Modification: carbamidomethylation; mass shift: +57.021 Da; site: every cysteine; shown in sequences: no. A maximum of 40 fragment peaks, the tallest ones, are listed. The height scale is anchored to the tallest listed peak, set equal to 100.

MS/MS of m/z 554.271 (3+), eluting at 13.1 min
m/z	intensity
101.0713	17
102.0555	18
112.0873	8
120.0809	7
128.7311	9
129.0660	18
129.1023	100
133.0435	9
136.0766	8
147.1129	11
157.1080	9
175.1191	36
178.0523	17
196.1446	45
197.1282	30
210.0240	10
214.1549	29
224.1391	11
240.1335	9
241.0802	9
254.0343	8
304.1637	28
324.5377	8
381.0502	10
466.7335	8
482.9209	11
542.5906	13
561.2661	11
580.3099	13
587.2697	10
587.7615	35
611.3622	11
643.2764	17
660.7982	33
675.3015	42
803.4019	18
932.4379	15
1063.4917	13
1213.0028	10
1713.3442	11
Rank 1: QIVEQMEKNQEER
P(correct): 99%
Competing matches: none found
Elemental formula: C67H113N21O26S
Share of listed intensity explained: 48%
Taxon: Homo sapiens
Order not shown by the fragments: Q1-V3, E4-Q5, Q10-E11
What each peak is: {"175.12": "y1", "304.16": "y2", "561.27": "y4", "675.30": "y5", "803.40": "y6", "932.44": "y7", "466.73": "y7 2+", "1063.49": "y8", "660.80": "y10 2+", "157.11": "y1-H2O", "587.27": "y9-H2O 2+", "587.76": "y9-NH3 2+", "224.14": "b2-H2O", "580.31": "b5-H2O", "101.07": "a1", "214.15": "a2", "102.06": "imm E", "112.09": "imm R-NH3"}

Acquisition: The specimen is from Homo sapiens. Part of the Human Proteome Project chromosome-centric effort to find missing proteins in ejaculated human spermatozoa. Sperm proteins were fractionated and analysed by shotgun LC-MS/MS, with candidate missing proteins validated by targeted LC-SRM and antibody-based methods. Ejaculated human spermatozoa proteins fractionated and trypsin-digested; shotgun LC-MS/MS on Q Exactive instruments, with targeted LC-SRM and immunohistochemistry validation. Recorded for this sample: material: ejaculated spermatozoa. Cleaved with trypsin. The data were collected using HCD fragmentation.